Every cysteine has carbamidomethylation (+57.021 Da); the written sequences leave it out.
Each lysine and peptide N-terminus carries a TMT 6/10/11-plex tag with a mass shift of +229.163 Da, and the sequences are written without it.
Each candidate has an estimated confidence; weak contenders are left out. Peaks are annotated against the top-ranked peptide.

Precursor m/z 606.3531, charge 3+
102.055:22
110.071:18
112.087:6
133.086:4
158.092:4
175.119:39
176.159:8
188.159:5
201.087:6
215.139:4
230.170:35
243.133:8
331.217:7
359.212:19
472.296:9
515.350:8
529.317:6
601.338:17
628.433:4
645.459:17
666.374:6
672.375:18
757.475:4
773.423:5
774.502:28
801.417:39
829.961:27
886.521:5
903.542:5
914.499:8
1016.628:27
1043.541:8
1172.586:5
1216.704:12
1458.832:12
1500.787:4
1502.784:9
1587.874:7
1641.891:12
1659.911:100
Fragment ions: 175.119 = y1, 645.459 = y3, 774.502 = y4, 903.542 = y5, 1016.628 = y6, 672.375 = b4, 801.417 = b5, 914.499 = b6, 1043.541 = b7, 1172.586 = b8, 158.092 = y1-NH3, 515.350 = y2-NH3, 628.433 = y3-NH3, 757.475 = y4-NH3, 886.521 = y5-NH3, 773.423 = a5, 102.055 = Imm-E, 112.087 = Imm-R-NH3, 230.170 = intact tag
Proposed peptides: {"AELEQ[+0.9840]LEEIKR": 0.40, "AELELQ[+0.9840]EEIKR": 0.35}
The order of two neighbouring residues is in doubt.

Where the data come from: The sample was taken from Nematostella vectensis. Recorded for this sample: material: decellularized mesoglea (extracellular matrix). The digestion used trypsin. Measurements were performed with Q Exactive as the instrument.